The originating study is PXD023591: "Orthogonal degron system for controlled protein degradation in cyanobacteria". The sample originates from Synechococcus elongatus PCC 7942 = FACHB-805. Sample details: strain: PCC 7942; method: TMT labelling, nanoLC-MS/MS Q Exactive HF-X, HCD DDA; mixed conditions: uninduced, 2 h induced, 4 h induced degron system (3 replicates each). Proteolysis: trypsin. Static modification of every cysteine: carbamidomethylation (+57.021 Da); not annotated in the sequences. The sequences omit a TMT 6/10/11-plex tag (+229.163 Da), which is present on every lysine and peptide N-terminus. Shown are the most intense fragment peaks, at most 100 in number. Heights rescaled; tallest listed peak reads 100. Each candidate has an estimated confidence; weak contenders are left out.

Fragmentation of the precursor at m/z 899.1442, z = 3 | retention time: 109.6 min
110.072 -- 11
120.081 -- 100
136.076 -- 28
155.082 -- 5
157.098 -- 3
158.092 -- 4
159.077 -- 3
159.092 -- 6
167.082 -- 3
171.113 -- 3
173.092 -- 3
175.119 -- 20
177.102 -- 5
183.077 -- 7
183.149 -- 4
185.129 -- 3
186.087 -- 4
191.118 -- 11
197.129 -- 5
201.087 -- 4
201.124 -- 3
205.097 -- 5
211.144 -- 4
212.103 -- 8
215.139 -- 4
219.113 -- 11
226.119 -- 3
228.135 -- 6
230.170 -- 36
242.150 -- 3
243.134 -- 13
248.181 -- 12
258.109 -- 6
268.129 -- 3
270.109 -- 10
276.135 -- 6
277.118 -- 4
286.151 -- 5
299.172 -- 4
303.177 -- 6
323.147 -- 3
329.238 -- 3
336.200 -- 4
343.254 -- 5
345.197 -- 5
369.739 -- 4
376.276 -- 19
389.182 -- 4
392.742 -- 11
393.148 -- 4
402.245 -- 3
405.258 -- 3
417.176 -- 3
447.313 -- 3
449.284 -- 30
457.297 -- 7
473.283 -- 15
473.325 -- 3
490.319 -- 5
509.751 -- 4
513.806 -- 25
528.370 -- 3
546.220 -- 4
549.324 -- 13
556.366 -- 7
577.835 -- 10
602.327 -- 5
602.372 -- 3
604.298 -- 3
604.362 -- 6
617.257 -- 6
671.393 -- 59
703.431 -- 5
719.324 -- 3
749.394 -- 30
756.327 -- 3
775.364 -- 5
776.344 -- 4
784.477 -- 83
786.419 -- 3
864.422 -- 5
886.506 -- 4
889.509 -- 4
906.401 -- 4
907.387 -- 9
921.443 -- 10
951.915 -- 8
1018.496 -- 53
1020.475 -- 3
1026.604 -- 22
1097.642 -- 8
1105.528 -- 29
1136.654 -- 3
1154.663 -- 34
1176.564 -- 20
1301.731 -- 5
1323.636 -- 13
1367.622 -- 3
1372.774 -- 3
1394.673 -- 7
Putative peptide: LNVDIIEAGFAFASPGDFEAVQR
Posterior probability: 90%
Close rivals: none
Mods: only the fixed ones
Chemical formula: C120[13C]4H188N29[15N]O37
Theoretical neutral mass: 2694.3856 Da
Precursor error: +9.3 ppm
Intensity explained: 69%
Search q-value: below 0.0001
Organism: Synechococcus elongatus
Residues the ladder does not order: I6-E7
Peak assignments: 175.119 -> y1; 303.177 -> y2; 402.245 -> y3; 473.283 -> y4; 602.327 -> y5; 749.394 -> y6; 864.422 -> y7; 921.443 -> y8; 1018.496 -> y9; 509.751 -> y9^2; 1105.528 -> y10; 1176.564 -> y11; 1323.636 -> y12; 1394.673 -> y13; 343.254 -> b1; 457.297 -> b2; 556.366 -> b3; 671.393 -> b4; 784.477 -> b5; 1026.604 -> b7; 1097.642 -> b8; 1154.663 -> b9; 1301.731 -> b10; 1372.774 -> b11; 158.092 -> y1-17; 286.151 -> y2-17; 1136.654 -> b9-18; 528.370 -> a3; 155.082 -> int(PG); 159.077 -> int(AS); 171.113 -> int(AV); 173.092 -> int(EA-28); 177.102 -> int(GF-28); 183.077 -> int(EA-18); 191.118 -> int(FA-28); 201.087 -> int(EA); 205.097 -> int(GF); 215.139 -> int(IE-28); 219.113 -> int(FA); 228.135 -> int(VQ); 243.134 -> int(IE); 258.109 -> int(EAG); 270.109 -> int(PGD); 276.135 -> int(AGF); 277.118 -> int(FE); 299.172 -> int(AVQ); 417.176 -> int(PGDF); 546.220 -> int(PGDFE); 617.257 -> int(PGDFEA); 120.081 -> Imm-F; 230.170 -> intact tag